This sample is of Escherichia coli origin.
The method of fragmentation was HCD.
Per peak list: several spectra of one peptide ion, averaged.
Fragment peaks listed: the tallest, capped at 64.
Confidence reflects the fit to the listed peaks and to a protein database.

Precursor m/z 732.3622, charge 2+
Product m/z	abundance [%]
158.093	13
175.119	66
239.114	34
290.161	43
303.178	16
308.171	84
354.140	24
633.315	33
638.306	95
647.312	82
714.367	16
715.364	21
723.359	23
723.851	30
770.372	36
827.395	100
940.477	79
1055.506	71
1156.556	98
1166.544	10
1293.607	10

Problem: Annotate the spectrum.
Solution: 175.12 = y1, 303.18 = y3, 633.32 = y6, 770.37 = y7, 827.40 = y8, 940.48 = y9, 1055.51 = y10, 1156.56 = y11, 1293.61 = y12, 647.31 = y12++, 308.17 = b3, 158.09 = y1-NH3, 638.31 = y12-H2O++, 290.16 = b3-H2O, 723.36 = p-H2O++, 723.85 = p-NH3++, 239.11 = HT internal, 354.14 = HTD internal

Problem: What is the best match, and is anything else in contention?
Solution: AVHTDIGHAC[Carbamidomethyl]VGAR
Match probability: 99%